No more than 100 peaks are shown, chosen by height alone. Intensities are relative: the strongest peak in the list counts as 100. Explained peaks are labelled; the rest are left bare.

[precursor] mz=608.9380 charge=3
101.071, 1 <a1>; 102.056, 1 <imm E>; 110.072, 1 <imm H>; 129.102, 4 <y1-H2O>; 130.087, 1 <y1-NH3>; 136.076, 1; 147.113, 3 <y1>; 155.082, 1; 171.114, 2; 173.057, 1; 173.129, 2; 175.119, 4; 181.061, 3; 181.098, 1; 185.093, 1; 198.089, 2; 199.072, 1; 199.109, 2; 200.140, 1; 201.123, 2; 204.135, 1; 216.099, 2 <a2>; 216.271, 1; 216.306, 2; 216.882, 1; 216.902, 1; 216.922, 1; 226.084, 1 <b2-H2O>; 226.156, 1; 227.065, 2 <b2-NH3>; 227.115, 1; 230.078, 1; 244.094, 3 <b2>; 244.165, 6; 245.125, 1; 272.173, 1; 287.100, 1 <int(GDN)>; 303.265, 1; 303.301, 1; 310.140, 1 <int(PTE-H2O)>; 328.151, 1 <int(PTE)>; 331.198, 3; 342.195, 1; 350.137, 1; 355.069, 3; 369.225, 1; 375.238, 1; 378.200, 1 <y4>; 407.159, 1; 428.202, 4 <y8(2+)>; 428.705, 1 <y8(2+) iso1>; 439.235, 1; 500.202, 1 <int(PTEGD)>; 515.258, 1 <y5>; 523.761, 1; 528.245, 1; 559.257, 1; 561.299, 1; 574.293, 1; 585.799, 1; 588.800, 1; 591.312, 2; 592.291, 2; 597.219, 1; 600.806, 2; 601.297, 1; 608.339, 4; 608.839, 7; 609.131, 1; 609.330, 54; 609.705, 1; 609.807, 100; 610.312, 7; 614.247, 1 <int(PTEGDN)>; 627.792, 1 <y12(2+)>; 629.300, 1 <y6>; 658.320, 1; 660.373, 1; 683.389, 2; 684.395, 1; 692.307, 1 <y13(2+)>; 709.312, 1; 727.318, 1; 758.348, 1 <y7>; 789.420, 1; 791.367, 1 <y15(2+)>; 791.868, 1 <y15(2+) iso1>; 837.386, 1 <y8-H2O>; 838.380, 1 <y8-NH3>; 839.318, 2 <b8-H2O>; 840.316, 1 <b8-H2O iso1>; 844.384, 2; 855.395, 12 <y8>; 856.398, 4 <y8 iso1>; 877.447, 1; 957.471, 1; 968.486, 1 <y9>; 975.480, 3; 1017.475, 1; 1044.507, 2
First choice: QDPTEGDNLPENHSGSK
Match confidence: high
Other candidates: none
Molecular formula: C73H113N23O32
Bond coverage: 10 of 16
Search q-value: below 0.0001
Protein: Alsin (ALS2, Q96Q42)
Position in protein: 641-657
Protein's organism: Homo sapiens
Order taken from the database: Q1-D2, P3-T4, G6-N8, S14-S16

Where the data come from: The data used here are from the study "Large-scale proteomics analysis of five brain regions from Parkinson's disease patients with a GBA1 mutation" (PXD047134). The origin of the sample is Homo sapiens. Conditions of this sample: material: brain tissue; clinical group: idiopathic Parkinson's disease. The proteins underwent trypsin digestion. The instrument was Q Exactive HF, and the fragmentation method was HCD.